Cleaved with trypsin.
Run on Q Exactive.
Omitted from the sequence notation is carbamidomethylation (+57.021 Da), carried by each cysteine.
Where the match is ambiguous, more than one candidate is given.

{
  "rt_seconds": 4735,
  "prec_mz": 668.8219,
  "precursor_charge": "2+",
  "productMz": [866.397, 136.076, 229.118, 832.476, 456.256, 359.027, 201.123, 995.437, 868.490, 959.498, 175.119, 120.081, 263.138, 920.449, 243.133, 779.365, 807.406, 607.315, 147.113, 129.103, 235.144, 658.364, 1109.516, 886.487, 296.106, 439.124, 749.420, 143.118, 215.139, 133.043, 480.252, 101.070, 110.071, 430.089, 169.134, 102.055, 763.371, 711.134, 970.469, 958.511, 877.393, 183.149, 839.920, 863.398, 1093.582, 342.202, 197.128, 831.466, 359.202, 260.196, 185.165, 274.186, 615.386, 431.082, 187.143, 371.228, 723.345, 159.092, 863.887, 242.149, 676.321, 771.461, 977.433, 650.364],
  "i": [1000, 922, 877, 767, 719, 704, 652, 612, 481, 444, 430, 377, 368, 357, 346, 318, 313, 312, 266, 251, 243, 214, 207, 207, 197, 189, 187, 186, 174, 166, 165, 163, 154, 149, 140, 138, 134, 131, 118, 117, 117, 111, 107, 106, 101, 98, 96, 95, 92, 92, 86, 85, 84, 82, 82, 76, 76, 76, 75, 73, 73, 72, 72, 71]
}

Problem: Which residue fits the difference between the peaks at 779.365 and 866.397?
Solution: The residue mass of serine (S) is 87.032, which matches the gap of 87.032.

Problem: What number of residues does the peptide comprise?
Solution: Peptide length = 12 residues.

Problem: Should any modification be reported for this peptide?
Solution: Yes. Present: deamidation on N7.

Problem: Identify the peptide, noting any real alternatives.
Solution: DLLESGN[Deamidated]GLFDR (prob. 0.95)

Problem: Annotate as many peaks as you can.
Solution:
  175.12 y1+
  607.32 y5+
  779.37 y7+
  866.40 y8+
  995.44 y9+
  229.12 b2+
  342.20 b3+
  977.43 y9-H2O+
  201.12 a2+
  102.06 imm(E)
  120.08 imm(F)

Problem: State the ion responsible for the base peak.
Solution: Ion: y8+. m/z: 866.397. Corresponds to the last 8 residues (SGNGLFDR), charge 1+.

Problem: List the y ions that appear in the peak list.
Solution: y1, y5, y7, y8 and y9.